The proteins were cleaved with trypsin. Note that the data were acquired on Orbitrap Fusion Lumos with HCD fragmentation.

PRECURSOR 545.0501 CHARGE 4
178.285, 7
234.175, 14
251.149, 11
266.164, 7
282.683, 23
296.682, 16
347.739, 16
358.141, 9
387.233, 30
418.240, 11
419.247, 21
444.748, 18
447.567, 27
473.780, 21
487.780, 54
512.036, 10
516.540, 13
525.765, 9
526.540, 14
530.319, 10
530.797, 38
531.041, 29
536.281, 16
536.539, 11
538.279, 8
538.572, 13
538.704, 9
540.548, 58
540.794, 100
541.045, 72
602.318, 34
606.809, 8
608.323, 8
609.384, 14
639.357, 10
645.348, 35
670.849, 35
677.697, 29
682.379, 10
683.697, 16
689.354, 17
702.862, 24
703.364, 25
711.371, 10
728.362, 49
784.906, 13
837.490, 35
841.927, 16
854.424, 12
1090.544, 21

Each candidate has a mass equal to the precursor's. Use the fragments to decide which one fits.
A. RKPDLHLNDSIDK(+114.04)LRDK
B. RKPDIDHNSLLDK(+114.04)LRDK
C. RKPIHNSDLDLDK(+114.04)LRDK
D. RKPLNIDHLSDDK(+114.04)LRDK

Answer: D

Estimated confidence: 95%
Peak labels:
m/z 418.240: y3 +RDK
m/z 266.164: y4²⁺ +L
m/z 387.233: y5²⁺ +K(+114.04)
m/z 444.748: y6²⁺ +D
m/z 1090.544: y8 +SD
m/z 602.318: y9²⁺ +L
m/z 670.849: y10²⁺ +H
m/z 447.567: y10³⁺
m/z 728.362: y11²⁺ +D
m/z 784.906: y12²⁺ +I
m/z 841.927: y13²⁺ +N
m/z 609.384: b5
m/z 837.490: b7 +ID
m/z 419.247: b7²⁺
m/z 487.780: b8²⁺ +H
m/z 645.348: b11²⁺ +LSD
m/z 702.862: b12²⁺ +D
m/z 639.357: b15³⁺ +K(+114.04)LR
m/z 677.697: b16³⁺ +D
m/z 296.682: b5-NH3²⁺
m/z 540.548: parent-H2O⁴⁺
m/z 540.794: parent-NH3⁴⁺
m/z 251.149: internal HL
m/z 541.045: parent-NH3⁴⁺ iso1
m/z 703.364: b12²⁺ iso1